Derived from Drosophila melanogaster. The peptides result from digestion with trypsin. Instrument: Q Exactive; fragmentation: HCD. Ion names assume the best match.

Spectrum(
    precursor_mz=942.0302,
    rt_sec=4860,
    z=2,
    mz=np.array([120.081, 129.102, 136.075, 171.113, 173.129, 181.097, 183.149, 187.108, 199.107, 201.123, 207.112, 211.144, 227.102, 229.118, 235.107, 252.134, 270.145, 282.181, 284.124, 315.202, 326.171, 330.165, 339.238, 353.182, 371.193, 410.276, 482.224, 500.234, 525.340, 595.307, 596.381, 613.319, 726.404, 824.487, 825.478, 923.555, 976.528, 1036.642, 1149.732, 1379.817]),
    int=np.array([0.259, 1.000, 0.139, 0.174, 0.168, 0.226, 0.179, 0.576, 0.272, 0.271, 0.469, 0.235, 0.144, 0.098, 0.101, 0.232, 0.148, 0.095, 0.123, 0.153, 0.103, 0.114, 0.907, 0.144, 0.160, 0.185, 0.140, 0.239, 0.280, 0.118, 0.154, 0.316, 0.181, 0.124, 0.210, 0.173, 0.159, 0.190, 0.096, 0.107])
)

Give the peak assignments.
- 187.108: y2
- 315.202: y3
- 525.340: y5
- 596.381: y6
- 824.487: y8
- 923.555: y9
- 1036.642: y10
- 1149.732: y11
- 1379.817: y13
- 235.107: b2
- 410.276: y4-18
- 207.112: a2
- 252.134: internal PTA-18
- 270.145: internal PTA
- 282.181: internal APL
- 284.124: internal DAP
- 339.238: internal PLK
- 371.193: internal PTAT
- 500.234: internal PTATE
- 613.319: internal PTATEI
- 120.081: F immonium

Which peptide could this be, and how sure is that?
SFPTATEIIVLDAPLKPA - confident, 99%

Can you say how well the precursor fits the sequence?
Taking 942.0299 as the calculated m/z, the error equals +0.4 ppm.

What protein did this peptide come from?
IP13307p (CG15415, Q4V527), residues 470 to 487; the same sequence is also encoded elsewhere (other genes: 1).

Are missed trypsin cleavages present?
No, none.

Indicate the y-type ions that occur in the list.
y2, y3, y5, y6, y8, y9, y10, y11 and y13.